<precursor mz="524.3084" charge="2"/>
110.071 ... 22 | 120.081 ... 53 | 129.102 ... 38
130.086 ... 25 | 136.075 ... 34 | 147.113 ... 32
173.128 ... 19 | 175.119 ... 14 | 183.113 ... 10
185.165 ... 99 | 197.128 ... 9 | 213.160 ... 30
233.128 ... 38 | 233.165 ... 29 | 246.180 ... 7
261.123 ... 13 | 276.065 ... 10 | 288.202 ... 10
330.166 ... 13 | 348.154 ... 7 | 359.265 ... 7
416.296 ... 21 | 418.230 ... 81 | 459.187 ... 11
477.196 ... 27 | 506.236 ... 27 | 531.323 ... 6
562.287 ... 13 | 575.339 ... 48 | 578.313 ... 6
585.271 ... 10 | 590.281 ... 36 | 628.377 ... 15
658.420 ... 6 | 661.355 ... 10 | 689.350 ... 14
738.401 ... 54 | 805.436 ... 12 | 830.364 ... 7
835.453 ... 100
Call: IVPYSELVK
Certainty: secure
Mods: none
Chemical formula: C50H82N10O14
Cleavages seen: 6 of 8
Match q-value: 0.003
Protein match: Microtubule-actin cross-linking factor 1, isoforms 1/2/3/4/5 (MACF1, Q9UPN3)
Protein positions: 2631-2639
Species: Homo sapiens
Neutral mass: 1046.602 Da
Marked peaks: y1-H2O at 129.102; y1-NH3 at 130.086; imm Y at 136.075; y1 at 147.113; a2 at 185.165; int VP at 197.128; b2 at 213.160; int PY-CO at 233.128; y2 at 246.180; int PY at 261.123; int SEL at 330.166; int PYS at 348.154; y3 at 359.265; y7++ at 418.230; int PYSE at 477.196; y5 at 575.339; int PYSEL at 590.281; a6 at 661.355; b6 at 689.350; y6 at 738.401; y7 at 835.453

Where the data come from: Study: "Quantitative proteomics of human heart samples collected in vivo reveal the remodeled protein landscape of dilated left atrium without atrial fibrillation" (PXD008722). organism=Homo sapiens. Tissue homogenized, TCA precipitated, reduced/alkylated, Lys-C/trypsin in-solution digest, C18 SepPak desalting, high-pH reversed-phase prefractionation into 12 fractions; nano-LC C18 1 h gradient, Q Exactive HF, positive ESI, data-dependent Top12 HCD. Sample details: material: right atrium biopsy; clinical group: mitral valve regurgitation; fraction: 1. Proteolytic enzyme: trypsin. Spectra were acquired by HCD fragmentation.